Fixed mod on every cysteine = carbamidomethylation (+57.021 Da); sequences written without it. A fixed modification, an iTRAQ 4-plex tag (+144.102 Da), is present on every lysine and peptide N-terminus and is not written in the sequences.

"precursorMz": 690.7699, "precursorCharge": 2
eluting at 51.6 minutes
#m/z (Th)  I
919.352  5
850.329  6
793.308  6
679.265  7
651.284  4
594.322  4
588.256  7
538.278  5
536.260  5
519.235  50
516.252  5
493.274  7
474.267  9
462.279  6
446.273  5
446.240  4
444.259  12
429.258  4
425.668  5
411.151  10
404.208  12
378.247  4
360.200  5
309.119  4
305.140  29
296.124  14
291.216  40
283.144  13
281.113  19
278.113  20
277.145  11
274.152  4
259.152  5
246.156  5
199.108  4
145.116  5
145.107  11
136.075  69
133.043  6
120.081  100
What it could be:
#1 CVDCNGSYFD (0.99)
Elemental formula: C54[13C]3H81N14[15N]O21S2; Calculated monoisotopic mass: 1379.5244 Da; Error: +0.6 ppm; Protein's organism: Homo sapiens
Assignments: imm. F (120.081); imm. C(cam) (133.043); imm. Y (136.075); a1 (277.145); y2 (281.113); b1 (305.140); b2 (404.208); b3 (519.235); b4 (679.265); b5 (793.308); b6 (850.329); b7-H2O (919.352)

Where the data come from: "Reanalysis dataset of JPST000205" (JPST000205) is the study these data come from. This one is from Homo sapiens. The sample: strain: HCT116; material: cells; health: colorectal cancer; itraq mix: metastatic clone (116, 117) vs non-metastatic parent clone (114, 115). Digestion was done with trypsin. Data were collected on LTQ Orbitrap Velos.